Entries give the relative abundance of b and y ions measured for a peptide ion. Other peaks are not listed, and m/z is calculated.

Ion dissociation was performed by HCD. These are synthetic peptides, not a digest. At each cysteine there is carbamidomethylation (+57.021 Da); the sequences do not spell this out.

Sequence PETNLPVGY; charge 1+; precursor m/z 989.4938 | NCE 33
182.08; 2 y1 / 227.10; 41 b2 / 239.10; 4 y2 / 328.15; 38 b3 / 338.17; 8 y3 /
435.22; 83 y4 / 442.19; 100 b4 / 548.31; 16 y5 / 555.28; 86 b5 / 652.33; 14 b6 /
751.40; 5 b7 / 763.40; 1 y7 / 808.42; 3 b8

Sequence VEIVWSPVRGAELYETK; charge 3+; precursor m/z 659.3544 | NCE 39
147.11; 46 y1 / 229.12; 100 b2 / 248.16; 40 y2 / 342.20; 17 b3 / 377.20; 8 y3 /
540.27; 5 y4 / 631.84; 9 y11²⁺ / 653.35; 4 y5 / 675.36; 11 y12²⁺ / 768.40; 10 y13²⁺ /
811.43; 3 b7 / 817.93; 6 y14²⁺ / 853.43; 3 y7 / 874.47; 3 y15²⁺ / 1262.67; 8 y11 /
1349.71; 8 y12 / 1535.79; 5 y13

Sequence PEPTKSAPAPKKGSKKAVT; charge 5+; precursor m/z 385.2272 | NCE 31
120.07; 83 y1 / 219.13; 6 y2 / 227.10; 100 b2 / 277.15; 3 b5²⁺ / 320.67; 4 b6²⁺ /
324.16; 5 b3 / 345.71; 2 y7²⁺ / 348.56; 12 y10³⁺ / 356.19; 48 b7²⁺ / 404.59; 29 y12³⁺ /
404.71; 5 b8²⁺ / 409.76; 5 y8²⁺ / 418.27; 5 y4 / 425.20; 6 b4 / 428.27; 3 y13³⁺ /
440.23; 1 b9²⁺ / 457.28; 4 y14³⁺ / 473.81; 6 y9²⁺ / 499.98; 1 y15³⁺ / 522.33; 33 y10²⁺ /
553.30; 2 b5 / 557.85; 6 y11²⁺ / 606.38; 13 y12²⁺ / 685.41; 2 y14²⁺ / 690.41; 5 y7 /
711.37; 1 b7 / 818.51; 6 y8

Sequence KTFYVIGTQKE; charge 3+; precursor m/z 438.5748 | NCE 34
148.06; 35 y1 / 230.15; 12 b2 / 253.13; 3 y4²⁺ / 276.16; 75 y2 / 281.65; 2 y5²⁺ /
338.19; 7 y6²⁺ / 377.22; 15 b3 / 404.21; 15 y3 / 505.26; 16 y4 / 540.28; 69 b4 /
562.28; 100 y5 / 639.35; 88 b5 / 675.37; 24 y6 / 752.43; 1 b6

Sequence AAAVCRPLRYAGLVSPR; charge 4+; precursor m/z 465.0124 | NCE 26
143.08; 6 b2 / 214.12; 1 b3 / 359.20; 2 y3 / 458.27; 1 y4 / 515.62; 6 y13³⁺ /
548.64; 13 y14³⁺ / 572.32; 100 y15³⁺ / 596.00; 37 y16³⁺ / 643.84; 1 b12²⁺ / 700.39; 3 b13²⁺

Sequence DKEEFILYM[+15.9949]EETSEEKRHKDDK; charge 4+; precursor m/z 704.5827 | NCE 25
147.11; 12 y1 / 244.13; 6 b2 / 262.14; 22 y2 / 381.69; 6 b6²⁺ / 438.23; 9 b7²⁺ /
463.76; 9 y7²⁺ / 502.21; 12 b4 / 519.76; 9 b8²⁺ / 593.28; 31 b9²⁺ / 636.32; 9 y10²⁺ /
642.32; 9 y5 / 647.63; 59 y15³⁺ / 649.28; 34 b5 / 685.32; 44 y16³⁺ / 686.84; 44 y11²⁺ /
723.02; 6 y17³⁺ / 751.37; 38 y12²⁺ / 762.37; 81 b6 / 772.04; 9 y18³⁺ / 815.89; 100 y13²⁺ /
852.06; 12 b20³⁺ / 875.45; 69 b7 / 889.40; 97 y14²⁺ / 890.41; 28 b21³⁺ / 970.94; 75 y15²⁺ /
1027.48; 28 y16²⁺ / 1038.51; 19 b8

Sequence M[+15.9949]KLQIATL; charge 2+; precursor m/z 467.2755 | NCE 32
132.10; 100 y1 / 233.15; 89 y2 / 276.14; 17 b2 / 389.22; 14 b3 / 401.73; 10 b7²⁺ /
517.28; 35 b4 / 630.36; 32 b5 / 701.40; 29 b6 / 802.45; 11 b7

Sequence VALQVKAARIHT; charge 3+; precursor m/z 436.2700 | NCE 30
120.07; 8 y1 / 171.11; 28 b2 / 257.12; 8 y2 / 284.20; 2 b3 / 398.74; 7 y7²⁺ /
412.26; 5 b4 / 448.28; 17 y8²⁺ / 469.30; 1 b9²⁺ / 512.31; 21 y9²⁺ / 526.31; 5 y4 /
568.85; 62 y10²⁺ / 594.37; 3 b11²⁺ / 597.35; 12 y5 / 604.37; 100 y11²⁺ / 668.38; 32 y6 /
796.48; 32 y7 / 895.55; 20 y8 / 1023.61; 3 y9

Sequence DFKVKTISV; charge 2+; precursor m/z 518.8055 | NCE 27
118.09; 10 y1 / 205.12; 57 y2 / 263.10; 12 b2 / 387.76; 48 y7²⁺ / 391.20; 7 b3 /
416.75; 7 b7²⁺ / 419.25; 2 y4 / 460.27; 14 b8²⁺ / 461.29; 100 y8²⁺ / 490.27; 17 b4 /
547.34; 19 y5 / 618.36; 5 b5 / 646.41; 33 y6 / 719.41; 5 b6 / 774.51; 19 y7 /
832.49; 14 b7 / 919.52; 5 b8

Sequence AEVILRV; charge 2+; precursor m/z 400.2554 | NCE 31
118.09; 3 y1 / 201.09; 53 b2 / 250.68; 2 y4²⁺ / 274.19; 7 y2 / 300.16; 6 b3 /
300.22; 1 y5²⁺ / 387.27; 38 y3 / 500.36; 100 y4 / 599.42; 95 y5 / 728.47; 10 y6

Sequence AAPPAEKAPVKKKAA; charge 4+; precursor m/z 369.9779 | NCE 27
143.08; 70 b2 / 161.09; 4 y2 / 240.13; 6 b3 / 289.19; 13 y3 / 371.25; 18 y7²⁺ /
406.77; 13 y8²⁺ / 408.22; 6 b5 / 413.26; 15 y12³⁺ / 417.28; 13 y4 / 439.61; 4 b13³⁺ /
445.61; 100 y13³⁺ / 469.29; 8 y14³⁺ / 470.82; 21 y9²⁺ / 535.34; 17 y10²⁺ / 545.38; 15 y5 /
570.86; 4 y11²⁺ / 619.39; 34 y12²⁺ / 644.45; 2 y6 / 667.91; 5 y13²⁺ / 741.50; 29 y7 /
812.54; 17 y8 / 940.63; 8 y9

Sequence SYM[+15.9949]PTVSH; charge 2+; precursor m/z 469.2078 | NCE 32
156.08; 56 y1 / 243.11; 72 y2 / 251.10; 34 b2 / 270.64; 5 y5²⁺ / 342.18; 21 y3 /
344.16; 12 y6²⁺ / 398.14; 16 b3 / 425.69; 2 y7²⁺ / 443.22; 15 y4 / 540.28; 100 y5 /
687.31; 21 y6